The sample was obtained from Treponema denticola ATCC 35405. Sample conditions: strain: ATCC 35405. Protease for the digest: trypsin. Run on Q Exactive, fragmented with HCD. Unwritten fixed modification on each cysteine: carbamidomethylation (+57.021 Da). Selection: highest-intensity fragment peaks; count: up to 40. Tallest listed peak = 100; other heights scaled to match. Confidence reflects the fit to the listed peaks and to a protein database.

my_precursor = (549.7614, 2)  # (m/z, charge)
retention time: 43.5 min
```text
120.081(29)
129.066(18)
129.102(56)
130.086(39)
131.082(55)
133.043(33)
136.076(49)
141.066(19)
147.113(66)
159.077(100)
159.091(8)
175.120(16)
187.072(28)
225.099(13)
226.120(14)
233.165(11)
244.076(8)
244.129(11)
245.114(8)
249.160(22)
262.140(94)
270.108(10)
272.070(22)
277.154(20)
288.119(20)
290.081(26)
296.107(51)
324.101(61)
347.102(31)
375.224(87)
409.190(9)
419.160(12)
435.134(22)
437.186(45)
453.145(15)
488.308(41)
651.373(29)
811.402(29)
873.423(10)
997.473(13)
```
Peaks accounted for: y1+ +K at 147.113; y2+ +D at 262.140; y3+ +L at 375.224; y4+ +I at 488.308; y5+ +Y at 651.373; y6+ +C at 811.402; y8+ +GE at 997.473; b2+ +TG at 159.077; b3+ +E at 288.119; y1-H2O+ at 129.102; y1-NH3+ at 130.086; y2-H2O+ at 244.129; y2-NH3+ at 245.114; b2-H2O+ at 141.066; b3-H2O+ at 270.108; a2+ at 131.082; internal GE at 187.072; internal YI-CO at 249.160; internal EC-H2O at 272.070; internal YI at 277.154; internal EC at 290.081; internal CY-CO at 296.107; internal CY at 324.101; internal GEC at 347.102; internal ECY-H2O at 435.134; internal CYI at 437.186; internal ECY at 453.145; C(cam) immonium at 133.043; Y immonium at 136.076
Suggested sequence: TGECYILDK (prob. 0.99)
Formula: C47H75N11O17S
Monoisotopic mass: 1097.5063 Da
Mass error: +1.8 ppm
Matched intensity: 88%
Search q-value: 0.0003
Protein's organism: Treponema denticola
Measured neutral mass: 1097.508 Da